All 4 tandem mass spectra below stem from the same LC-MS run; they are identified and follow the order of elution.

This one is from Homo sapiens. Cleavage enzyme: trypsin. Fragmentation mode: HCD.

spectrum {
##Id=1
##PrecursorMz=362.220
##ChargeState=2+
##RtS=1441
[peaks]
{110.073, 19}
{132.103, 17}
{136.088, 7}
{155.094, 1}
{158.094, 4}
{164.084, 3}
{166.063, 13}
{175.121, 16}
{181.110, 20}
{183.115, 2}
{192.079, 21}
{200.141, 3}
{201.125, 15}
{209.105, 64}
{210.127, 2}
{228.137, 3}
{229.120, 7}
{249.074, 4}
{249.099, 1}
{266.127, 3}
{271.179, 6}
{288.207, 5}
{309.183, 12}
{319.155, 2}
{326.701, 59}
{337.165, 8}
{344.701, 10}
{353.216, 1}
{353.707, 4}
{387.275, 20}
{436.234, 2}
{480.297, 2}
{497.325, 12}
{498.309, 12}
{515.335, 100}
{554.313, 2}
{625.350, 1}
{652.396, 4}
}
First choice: AHQVLR
Certainty: 0.99
Ions assigned: 175.12 is y1, 288.21 is y2, 387.28 is y3, 515.34 is y4, 652.40 is y5, 326.70 is y5++, 209.11 is b2, 337.17 is b3, 436.23 is b4, 158.09 is y1-NH3, 271.18 is y2-NH3, 497.33 is y4-H2O, 498.31 is y4-NH3, 319.16 is b3-H2O, 181.11 is a2, 353.22 is parent-H2O++, 353.71 is parent-NH3++, 200.14 is int(QV-CO), 228.14 is int(QV), 266.13 is int(HQ), 110.07 is imm H

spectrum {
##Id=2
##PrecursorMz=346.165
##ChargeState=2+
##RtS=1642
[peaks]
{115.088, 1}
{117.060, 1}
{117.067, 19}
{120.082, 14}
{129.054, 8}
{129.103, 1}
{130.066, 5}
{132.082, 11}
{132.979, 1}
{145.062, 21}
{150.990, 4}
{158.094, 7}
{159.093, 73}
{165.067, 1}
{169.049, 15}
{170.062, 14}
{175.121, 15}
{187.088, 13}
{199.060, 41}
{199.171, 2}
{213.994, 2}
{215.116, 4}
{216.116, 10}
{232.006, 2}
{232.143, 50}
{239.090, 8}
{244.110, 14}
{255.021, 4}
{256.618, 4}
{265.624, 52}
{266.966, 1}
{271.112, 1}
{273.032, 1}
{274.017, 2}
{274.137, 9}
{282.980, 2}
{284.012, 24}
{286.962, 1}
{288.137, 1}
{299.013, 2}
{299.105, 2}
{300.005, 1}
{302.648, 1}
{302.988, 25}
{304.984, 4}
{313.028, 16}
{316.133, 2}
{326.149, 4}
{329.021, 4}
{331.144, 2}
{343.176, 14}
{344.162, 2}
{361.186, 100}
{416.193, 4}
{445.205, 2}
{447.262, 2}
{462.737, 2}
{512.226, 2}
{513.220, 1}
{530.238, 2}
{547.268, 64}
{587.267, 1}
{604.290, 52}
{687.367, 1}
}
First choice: SGWEGR
Certainty: 0.98
Ions assigned: 175.12 is y1, 232.14 is y2, 361.19 is y3, 547.27 is y4, 274.14 is y4++, 604.29 is y5, 302.65 is y5++, 145.06 is b2, 331.14 is b3, 158.09 is y1-NH3, 215.12 is y2-NH3, 343.18 is y3-H2O, 344.16 is y3-NH3, 530.24 is y4-NH3, 265.62 is y4-NH3++, 587.27 is y5-NH3, 117.07 is a2, 216.12 is int(GW-CO), 244.11 is int(GW), 288.14 is int(WE-CO), 316.13 is int(WE), 159.09 is imm W

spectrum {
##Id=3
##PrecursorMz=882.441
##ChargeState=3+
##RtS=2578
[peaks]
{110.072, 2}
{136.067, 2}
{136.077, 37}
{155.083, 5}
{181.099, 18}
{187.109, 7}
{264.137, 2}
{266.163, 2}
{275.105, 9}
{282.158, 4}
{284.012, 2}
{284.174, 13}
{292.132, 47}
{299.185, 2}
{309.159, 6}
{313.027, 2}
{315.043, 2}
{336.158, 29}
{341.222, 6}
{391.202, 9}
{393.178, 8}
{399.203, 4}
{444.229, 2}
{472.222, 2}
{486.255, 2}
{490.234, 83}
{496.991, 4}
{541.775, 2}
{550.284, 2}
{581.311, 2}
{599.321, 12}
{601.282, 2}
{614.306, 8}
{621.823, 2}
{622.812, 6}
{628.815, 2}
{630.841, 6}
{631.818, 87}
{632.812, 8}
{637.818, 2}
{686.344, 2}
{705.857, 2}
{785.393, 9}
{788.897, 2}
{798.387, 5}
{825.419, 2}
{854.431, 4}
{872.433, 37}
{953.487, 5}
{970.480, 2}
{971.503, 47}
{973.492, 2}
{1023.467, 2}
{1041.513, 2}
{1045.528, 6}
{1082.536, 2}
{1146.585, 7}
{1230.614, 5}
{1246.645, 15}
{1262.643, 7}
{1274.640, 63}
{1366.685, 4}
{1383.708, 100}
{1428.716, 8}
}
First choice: [Acetyl]-QFPVTRGQDVGRYQVSWSLDHK
Certainty: 0.90
Ions assigned: 284.17 is y2, 399.20 is y3, 599.32 is y5, 785.39 is y6, 872.43 is y7, 971.50 is y8, 486.26 is y8++, 550.28 is y9++, 631.82 is y10++, 266.16 is y2-H2O, 581.31 is y5-H2O, 854.43 is y7-H2O, 953.49 is y8-H2O, 1082.54 is y9-NH3, 541.78 is y9-NH3++, 622.81 is y10-H2O++, 1366.69 is b12-NH3, 187.11 is int(VS), 264.14 is int(YQ-CO), 292.13 is int(YQ), 391.20 is int(YQV), 110.07 is imm H, 136.08 is imm Y

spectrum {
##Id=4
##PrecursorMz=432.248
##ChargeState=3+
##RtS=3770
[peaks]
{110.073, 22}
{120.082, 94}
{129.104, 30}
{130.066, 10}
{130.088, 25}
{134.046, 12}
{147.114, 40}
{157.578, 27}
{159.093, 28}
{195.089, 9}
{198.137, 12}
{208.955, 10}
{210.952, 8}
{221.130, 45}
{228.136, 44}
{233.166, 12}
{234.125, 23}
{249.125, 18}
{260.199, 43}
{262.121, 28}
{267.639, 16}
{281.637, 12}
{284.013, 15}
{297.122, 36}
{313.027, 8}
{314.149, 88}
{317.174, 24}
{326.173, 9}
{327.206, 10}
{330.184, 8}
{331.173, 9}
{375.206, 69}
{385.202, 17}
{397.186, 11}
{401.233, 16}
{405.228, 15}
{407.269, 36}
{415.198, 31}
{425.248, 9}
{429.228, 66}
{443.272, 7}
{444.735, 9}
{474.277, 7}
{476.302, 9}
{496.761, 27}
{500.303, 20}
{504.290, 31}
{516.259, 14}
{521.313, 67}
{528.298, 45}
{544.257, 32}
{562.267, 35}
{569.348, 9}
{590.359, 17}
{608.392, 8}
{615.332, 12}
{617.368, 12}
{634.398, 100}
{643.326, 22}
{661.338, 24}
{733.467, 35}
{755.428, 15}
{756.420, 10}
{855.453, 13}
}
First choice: [Carbamyl]-NRTFVLNFIK
Certainty: 0.90
Ions assigned: 147.11 is y1, 260.20 is y2, 407.27 is y3, 521.31 is y4, 634.40 is y5, 733.47 is y6, 569.35 is y9++, 331.17 is b5++, 129.10 is y1-H2O, 130.09 is y1-NH3, 504.29 is y4-NH3, 617.37 is y5-NH3, 756.42 is b6-H2O, 221.13 is int(TF-CO), 228.14 is int(LN), 234.13 is int(NF-CO), 249.13 is int(TF), 262.12 is int(NF), 327.21 is int(VLN), 375.21 is int(LNF), 405.23 is int(RTF), 474.28 is int(FVLN), 120.08 is imm F